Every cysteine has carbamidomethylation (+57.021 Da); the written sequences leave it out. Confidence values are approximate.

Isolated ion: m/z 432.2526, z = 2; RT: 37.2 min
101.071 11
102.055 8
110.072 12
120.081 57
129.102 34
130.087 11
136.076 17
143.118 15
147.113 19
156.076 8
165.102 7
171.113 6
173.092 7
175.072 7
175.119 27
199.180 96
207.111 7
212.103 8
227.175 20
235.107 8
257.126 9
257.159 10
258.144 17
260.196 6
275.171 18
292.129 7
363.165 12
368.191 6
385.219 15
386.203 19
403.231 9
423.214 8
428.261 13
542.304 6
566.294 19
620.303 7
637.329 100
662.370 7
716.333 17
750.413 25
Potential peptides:
1. IIAYQQK - 99%
Mods: none | Monoisotopic mass: 862.4913 Da | Explained intensity: 69% | Cleavages seen: 6 of 6 | From protein: Ryanodine receptor 2 (Ryr2, E9Q401) | Protein positions: 4482-4488 | Protein's organism: Mus musculus | Neutral mass: 862.491 Da | Order not fixed by the main ion series: none
Assigned peaks:
y5 637.329
a2 199.180
y1-H2O 129.102
y6 750.413
b2 227.175
y4 566.294
y1 147.113
y3-NH3 386.203
y2 275.171
immonium Y 136.076
y2-NH3 258.144
y3-H2O 385.219
int AYQ 363.165
immonium Q 101.071
y1-NH3 130.087
y2-H2O 257.159
int QQ 257.126
y3 403.231
int AY 235.107
int AY-CO 207.111
y5-NH3 620.303
int YQ 292.129

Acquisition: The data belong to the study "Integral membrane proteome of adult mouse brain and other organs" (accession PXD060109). Sample species: Mus musculus. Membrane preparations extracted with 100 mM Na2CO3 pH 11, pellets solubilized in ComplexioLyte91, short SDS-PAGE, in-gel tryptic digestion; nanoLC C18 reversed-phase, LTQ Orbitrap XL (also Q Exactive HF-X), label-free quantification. Experimental condition: genotype: wild type; material: heart; extract: integral membrane fraction (carbonate-extracted); time: adult. Digested with trypsin.